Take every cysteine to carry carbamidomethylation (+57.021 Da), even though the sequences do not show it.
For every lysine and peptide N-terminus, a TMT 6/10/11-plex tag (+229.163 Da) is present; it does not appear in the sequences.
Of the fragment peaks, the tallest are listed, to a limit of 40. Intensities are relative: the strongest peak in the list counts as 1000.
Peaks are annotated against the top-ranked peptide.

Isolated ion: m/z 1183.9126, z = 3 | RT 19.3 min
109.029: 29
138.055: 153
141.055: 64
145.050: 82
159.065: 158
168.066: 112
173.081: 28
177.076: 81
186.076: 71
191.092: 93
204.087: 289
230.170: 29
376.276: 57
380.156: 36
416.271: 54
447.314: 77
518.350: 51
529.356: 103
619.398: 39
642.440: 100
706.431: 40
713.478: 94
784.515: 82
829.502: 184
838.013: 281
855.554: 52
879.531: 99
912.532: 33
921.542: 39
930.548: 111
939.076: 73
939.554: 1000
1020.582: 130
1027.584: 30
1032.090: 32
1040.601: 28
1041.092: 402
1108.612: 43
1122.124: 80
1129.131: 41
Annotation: {"oxonium HexNAc fragment": 138.06, "oxonium HexNAc-2H2O": 168.07, "oxonium HexNAc-H2O": 186.08, "oxonium HexNAc": 204.09, "intact tag": 230.17, "y1": 376.28, "b2": 416.27, "y2": 447.31, "y3": 518.35, "b3": 529.36, "y4": 619.40, "b4": 642.44, "y5": 706.43, "b5": 713.48, "b6": 784.52, "Y0++": 838.01, "b7": 855.55, "Y1++": 939.55, "Y2++": 1041.09, "Y3++": 1122.12}
Top hit: SVIIAAANSTAAK, glycosylated (about 1874 Da of glycan, composition uncertain), taking the precursor as the M+1 isotope peak 0.90

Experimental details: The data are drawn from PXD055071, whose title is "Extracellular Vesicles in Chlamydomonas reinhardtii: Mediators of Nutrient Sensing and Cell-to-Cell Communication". The biological source of the sample is Chlamydomonas reinhardtii. Recorded for this sample: material: extracellular vesicles from culture medium. The digest was prepared with trypsin. Precursors were fragmented using HCD; instrument: Orbitrap Fusion.